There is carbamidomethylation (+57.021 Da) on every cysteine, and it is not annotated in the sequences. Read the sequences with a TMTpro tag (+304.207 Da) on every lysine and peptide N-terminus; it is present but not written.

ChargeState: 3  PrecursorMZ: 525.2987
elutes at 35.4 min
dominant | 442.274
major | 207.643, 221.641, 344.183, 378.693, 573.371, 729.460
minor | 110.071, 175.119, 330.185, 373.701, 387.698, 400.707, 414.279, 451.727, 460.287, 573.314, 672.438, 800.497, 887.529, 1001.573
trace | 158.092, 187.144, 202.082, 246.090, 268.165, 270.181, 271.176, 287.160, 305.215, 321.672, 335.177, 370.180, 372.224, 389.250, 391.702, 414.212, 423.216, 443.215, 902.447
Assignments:
- imm. H, 110.07
- y1-NH3, 158.09
- y1, 175.12
- internal NS, 202.08
- b1(2+), 221.64
- internal MN, 246.09
- internal GVL, 270.18
- y2-NH3, 271.18
- b2(2+), 287.16
- tag ion, 305.22
- b3-H2O(2+), 335.18
- b3(2+), 344.18
- y3-NH3, 372.22
- b4-H2O(2+), 378.69
- b4(2+), 387.70
- y3, 389.25
- b5-H2O(2+), 414.21
- a1, 414.28
- b5(2+), 423.22
- b1, 442.27
- b6-NH3(2+), 443.22
- b6(2+), 451.73
- y4, 460.29
- b2, 573.31
- y5, 573.37
- y6, 672.44
- y7, 729.46
- y8, 800.50
- y9, 887.53
- b6, 902.45
- y10, 1001.57
Best candidate: HMNSAGVLATLR (high)
PTMs: only the fixed ones
Error: +0.8 ppm
Explained intensity: 87%
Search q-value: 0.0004
Protein: 3'(2'),5'-bisphosphate nucleotidase 1 (BPNT1, O95861)
Location: 278-289
Neutral mass: 1572.874 Da
Order not shown by the fragments: T10-L11

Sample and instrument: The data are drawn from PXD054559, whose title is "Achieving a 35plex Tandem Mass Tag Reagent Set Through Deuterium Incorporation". Organism: Homo sapiens. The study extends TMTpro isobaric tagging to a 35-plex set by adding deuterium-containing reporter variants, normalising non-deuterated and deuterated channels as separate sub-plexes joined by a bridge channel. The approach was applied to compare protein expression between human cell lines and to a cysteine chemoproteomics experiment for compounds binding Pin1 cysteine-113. Recorded for this sample: material: cells. Digestion: trypsin. Ions fragmented via HCD.